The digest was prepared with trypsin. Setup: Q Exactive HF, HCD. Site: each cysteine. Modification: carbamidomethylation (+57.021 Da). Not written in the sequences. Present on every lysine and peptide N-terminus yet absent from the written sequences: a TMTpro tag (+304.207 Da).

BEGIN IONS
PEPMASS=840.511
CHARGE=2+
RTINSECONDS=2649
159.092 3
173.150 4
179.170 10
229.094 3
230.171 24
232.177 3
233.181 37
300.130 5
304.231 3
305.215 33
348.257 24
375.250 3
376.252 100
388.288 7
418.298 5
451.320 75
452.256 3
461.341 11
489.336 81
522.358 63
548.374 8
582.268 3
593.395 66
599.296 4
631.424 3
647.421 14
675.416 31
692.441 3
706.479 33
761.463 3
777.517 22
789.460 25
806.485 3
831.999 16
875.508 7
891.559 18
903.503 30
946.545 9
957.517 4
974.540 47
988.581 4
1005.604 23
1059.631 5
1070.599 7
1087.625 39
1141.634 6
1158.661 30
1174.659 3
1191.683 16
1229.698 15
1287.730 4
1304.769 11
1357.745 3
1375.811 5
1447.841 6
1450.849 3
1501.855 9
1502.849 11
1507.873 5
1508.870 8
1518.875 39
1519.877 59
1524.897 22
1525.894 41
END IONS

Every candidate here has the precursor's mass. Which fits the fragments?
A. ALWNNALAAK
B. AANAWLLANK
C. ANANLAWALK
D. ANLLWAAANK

A
Matches among the b and y ions: 18 for A, 4 for B, 4 for C and 4 for D.

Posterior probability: 99%
Peak identities: {"159.092": "Imm-W", "229.094": "internal NN", "300.130": "internal NNA", "305.215": "tag ion", "348.257": "a1", "376.252": "b1", "451.320": "y1", "461.341": "a2", "489.336": "b2", "522.358": "y2", "593.395": "y3", "647.421": "a3", "675.416": "b3", "706.479": "y4", "761.463": "a4", "777.517": "y5", "789.460": "b4", "831.999": "precursor-NH3^2", "875.508": "a5", "891.559": "y6", "903.503": "b5", "946.545": "a6", "957.517": "b6-NH3", "974.540": "b6", "988.581": "y7-NH3", "1005.604": "y7", "1059.631": "a7", "1070.599": "b7-NH3", "1087.625": "b7", "1141.634": "b8-NH3", "1158.661": "b8", "1174.659": "y8-NH3", "1191.683": "y8", "1229.698": "b9", "1287.730": "y9-NH3", "1304.769": "y9"}